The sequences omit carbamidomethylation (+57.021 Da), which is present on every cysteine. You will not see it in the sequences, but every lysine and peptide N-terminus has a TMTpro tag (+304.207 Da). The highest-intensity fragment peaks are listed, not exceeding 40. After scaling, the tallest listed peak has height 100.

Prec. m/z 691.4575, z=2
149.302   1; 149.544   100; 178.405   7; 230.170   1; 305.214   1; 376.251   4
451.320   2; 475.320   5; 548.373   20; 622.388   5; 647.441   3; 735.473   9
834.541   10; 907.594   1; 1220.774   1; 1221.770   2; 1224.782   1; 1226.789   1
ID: AVFLVPK (very strong)
Elemental formula: C55[13C]14H114N10[15N]4O14; Monoisotopic mass: 1380.8990 Da; Error: +1.0 ppm; Explained intensity: 34%; Bonds covered: 6 of 6; Protein: Rab3 GTPase-activating protein non-catalytic subunit (RAB3GAP2, Q9H2M9); Position in protein: 97-103; Precursor neutral mass: 1380.900 Da
Peak labels: {"305.21": "cleaved tag", "376.25": "b1", "451.32": "y1", "475.32": "b2", "548.37": "y2", "622.39": "b3", "647.44": "y3", "735.47": "b4", "834.54": "b5", "907.59": "y5"}

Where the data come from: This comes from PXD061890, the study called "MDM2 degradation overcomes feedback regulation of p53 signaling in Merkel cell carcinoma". Species: Homo sapiens. Digest: trypsin. The measurements used Orbitrap Fusion Lumos as the mass spectrometer and HCD for fragmentation.